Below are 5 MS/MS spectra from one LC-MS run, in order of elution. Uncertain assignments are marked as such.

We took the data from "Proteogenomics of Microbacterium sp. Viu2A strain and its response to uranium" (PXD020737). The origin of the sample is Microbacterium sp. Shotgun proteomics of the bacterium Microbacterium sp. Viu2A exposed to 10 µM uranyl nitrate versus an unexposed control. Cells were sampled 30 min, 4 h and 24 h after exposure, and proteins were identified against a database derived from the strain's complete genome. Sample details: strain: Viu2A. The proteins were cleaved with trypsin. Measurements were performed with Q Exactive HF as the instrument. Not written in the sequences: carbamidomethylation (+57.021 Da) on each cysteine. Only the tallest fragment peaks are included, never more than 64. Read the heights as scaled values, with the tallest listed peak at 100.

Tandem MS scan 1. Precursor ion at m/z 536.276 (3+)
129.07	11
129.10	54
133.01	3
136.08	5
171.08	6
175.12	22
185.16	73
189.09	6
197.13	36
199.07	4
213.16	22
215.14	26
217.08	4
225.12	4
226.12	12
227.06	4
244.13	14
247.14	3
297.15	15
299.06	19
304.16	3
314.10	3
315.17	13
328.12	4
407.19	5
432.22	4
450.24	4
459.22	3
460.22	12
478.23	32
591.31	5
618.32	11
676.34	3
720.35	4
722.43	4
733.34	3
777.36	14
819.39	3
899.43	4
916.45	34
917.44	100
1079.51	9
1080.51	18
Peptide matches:
1) VLADKYPSDTNVQ[Deamidated]R | 0.85
2) VLADKYPSDTN[Deamidated]VQR | 0.15
Localization is not certain.
Mods: deamidation on Q13
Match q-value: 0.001
From protein: Elongation factor Tu (tuf, A0ACD4B3X4)
Labelled peaks for the first candidate: 136.08 immonium Y | 175.12 y1 | 185.16 a2 | 189.09 int. DT-CO | 199.07 int. DT-H2O | 213.16 b2 | 217.08 int. DT | 244.13 int. DK | 304.16 y2 | 315.17 int. ADK | 407.19 int. DKY | 459.22 y8++ | 478.23 int. ADKY | 618.32 y5 | 733.34 y6 | 899.43 y8-H2O | 917.44 y8 | 1080.51 y9

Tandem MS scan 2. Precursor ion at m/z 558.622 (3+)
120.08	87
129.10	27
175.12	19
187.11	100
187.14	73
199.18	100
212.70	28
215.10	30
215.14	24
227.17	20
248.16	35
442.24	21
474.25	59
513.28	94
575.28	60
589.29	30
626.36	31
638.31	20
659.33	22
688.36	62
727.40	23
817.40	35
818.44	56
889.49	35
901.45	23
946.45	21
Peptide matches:
1) MRTWLEETLAGHTK isolated at M+1 | 0.99
Mods: none
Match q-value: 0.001
Labelled peaks: 129.10 y1-H2O | 248.16 y2 | 442.24 y4 | 513.28 y5 | 575.28 b4 | 626.36 y6 | 688.36 b5 | 727.40 y7 | 817.40 b6 | 946.45 b7

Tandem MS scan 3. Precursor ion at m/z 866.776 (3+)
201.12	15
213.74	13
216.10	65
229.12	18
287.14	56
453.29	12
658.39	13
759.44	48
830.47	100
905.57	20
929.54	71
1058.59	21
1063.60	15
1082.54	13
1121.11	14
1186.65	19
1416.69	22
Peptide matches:
1) VEEPRVEDKVDDQEVATQLLER isolated at M+1 | 0.90
Mods: none
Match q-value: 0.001
Labelled peaks: 201.12 a2 | 229.12 b2 | 287.14 y2-NH3 | 658.39 y5 | 759.44 y6 | 830.47 y7 | 929.54 y8 | 1058.59 y9 | 1082.54 b9 | 1186.65 y10 | 1416.69 y12

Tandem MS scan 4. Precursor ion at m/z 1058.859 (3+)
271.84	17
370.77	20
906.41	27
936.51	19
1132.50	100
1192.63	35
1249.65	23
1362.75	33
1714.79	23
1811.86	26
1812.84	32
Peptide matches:
1) MIHVDLGAVEAILPPEEQVPGEEYTHGSR isolated at M+1 | 0.60
Labelled peaks: 906.41 y16++ | 936.51 b9 | 1132.50 y10 | 1249.65 b12 | 1362.75 b13 | 1714.79 y15 | 1811.86 y16

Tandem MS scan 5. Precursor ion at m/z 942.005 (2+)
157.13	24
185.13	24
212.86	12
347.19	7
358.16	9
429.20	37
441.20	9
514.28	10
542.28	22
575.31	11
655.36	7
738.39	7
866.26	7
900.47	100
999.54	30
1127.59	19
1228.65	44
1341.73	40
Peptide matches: no reliable match